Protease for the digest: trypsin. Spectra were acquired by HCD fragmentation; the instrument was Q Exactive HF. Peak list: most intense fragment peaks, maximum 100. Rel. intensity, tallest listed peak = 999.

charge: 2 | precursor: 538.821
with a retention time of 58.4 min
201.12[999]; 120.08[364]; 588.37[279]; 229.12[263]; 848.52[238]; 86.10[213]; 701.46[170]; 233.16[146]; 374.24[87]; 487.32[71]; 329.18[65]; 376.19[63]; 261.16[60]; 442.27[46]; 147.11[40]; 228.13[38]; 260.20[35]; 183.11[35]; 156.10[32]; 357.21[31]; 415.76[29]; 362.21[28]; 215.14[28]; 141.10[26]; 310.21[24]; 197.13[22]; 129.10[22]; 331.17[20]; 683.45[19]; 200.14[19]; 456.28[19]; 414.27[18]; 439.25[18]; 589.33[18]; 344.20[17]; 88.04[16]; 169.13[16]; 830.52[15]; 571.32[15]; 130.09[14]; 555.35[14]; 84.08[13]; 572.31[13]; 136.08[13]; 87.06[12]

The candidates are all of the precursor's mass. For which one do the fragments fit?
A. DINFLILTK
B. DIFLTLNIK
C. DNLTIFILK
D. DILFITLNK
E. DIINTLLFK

B, namely DIFLTLNIK.

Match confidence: 99%
Peak identities:
| m/z | ion |
|---|---|
| 84.08 | imm K-NH3 |
| 86.10 | imm L/I |
| 87.06 | imm N |
| 88.04 | a1 |
| 120.08 | imm F |
| 129.10 | y1-H2O |
| 130.09 | y1-NH3 |
| 147.11 | y1 |
| 197.13 | internal-LT-H2O |
| 200.14 | internal-LN-CO |
| 201.12 | a2 |
| 215.14 | internal-LT |
| 228.13 | internal-LN |
| 229.12 | b2 |
| 233.16 | internal-IF-CO |
| 260.20 | y2 |
| 261.16 | internal-IF |
| 329.18 | internal-TLN |
| 344.20 | internal-FLT-H2O |
| 357.21 | y3-NH3 |
| 362.21 | internal-FLT |
| 374.24 | y3 |
| 376.19 | b3 |
| 415.76 | y7-H2O++ |
| 442.27 | internal-LTLN |
| 487.32 | y4 |
| 572.31 | b5-H2O |
| 588.37 | y5 |
| 683.45 | y6-H2O |
| 701.46 | y6 |
| 830.52 | y7-H2O |
| 848.52 | y7 |